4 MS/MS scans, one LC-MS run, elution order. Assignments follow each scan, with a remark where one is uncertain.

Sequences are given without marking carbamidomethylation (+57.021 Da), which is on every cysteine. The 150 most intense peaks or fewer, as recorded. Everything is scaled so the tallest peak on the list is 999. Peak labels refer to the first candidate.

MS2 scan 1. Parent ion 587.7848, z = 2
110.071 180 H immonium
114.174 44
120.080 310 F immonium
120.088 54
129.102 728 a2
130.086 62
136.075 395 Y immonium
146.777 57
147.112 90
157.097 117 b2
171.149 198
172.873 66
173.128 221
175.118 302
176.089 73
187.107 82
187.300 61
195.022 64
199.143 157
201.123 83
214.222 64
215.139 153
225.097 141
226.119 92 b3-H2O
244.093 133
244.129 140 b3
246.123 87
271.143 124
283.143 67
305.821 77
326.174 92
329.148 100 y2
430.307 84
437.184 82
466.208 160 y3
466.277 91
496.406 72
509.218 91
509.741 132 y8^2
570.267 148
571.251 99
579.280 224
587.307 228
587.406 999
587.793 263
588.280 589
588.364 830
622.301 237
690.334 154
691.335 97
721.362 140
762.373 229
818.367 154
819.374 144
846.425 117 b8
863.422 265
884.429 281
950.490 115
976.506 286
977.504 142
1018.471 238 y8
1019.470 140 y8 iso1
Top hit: GVSLTNHHFY [firm, 98%]
Modified residues: none
Formula: C54H75N15O15
Backbone bonds with an ion: 4 of 9

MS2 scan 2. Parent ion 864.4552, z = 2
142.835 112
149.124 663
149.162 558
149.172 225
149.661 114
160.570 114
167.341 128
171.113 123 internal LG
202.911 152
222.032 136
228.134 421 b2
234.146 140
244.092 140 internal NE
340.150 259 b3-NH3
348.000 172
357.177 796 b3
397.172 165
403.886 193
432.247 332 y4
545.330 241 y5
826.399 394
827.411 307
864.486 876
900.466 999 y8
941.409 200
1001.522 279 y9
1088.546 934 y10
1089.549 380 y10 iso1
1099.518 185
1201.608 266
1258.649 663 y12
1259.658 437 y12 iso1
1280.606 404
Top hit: LNELGISTPEELGLDK [firm, 99%]
Modified residues: none
Formula: C75H126N18O28
Backbone bonds with an ion: 8 of 15

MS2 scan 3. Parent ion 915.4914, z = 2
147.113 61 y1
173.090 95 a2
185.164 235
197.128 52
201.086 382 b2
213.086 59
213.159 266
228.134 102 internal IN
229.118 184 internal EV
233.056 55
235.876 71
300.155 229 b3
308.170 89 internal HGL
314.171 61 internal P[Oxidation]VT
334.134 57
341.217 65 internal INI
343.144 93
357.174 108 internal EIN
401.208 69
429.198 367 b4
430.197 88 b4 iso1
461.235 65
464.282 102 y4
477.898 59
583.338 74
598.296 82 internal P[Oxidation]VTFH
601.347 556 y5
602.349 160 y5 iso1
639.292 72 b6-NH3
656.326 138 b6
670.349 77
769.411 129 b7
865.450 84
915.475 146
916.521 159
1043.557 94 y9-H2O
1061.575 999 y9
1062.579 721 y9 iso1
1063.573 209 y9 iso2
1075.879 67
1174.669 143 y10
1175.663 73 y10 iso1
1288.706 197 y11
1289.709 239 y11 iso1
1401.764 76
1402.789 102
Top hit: AEVEINIP[Oxidation]VTFHGLFK [tentative, 55%] or something unlisted [tentative, 45%]

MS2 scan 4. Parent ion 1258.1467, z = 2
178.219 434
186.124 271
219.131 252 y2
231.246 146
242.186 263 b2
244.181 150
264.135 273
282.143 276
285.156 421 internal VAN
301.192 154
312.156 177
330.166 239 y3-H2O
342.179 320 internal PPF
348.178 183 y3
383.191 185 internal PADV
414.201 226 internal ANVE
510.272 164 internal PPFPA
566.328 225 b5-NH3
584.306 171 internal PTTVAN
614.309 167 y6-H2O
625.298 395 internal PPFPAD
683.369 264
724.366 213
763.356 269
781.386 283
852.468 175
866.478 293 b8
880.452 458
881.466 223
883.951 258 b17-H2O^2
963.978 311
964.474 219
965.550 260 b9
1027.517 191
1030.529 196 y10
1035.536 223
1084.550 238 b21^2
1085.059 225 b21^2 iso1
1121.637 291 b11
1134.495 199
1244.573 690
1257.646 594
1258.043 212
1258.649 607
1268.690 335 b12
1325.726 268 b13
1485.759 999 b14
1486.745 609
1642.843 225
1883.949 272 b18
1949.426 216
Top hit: LKPPFPADVGVFGCPTTVANVETV [good, 90%]
Modified residues: only the fixed ones
Formula: C115H179N27O34S
Backbone bonds with an ion: 10 of 23

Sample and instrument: Sample from Homo sapiens. The sample: material: retinal pigment epithelium, organelle-enriched fraction; clinical group: early AMD (Minnesota Grading System stage 2). Proteolysis: trypsin. For these measurements the instrument was Orbitrap Fusion Lumos.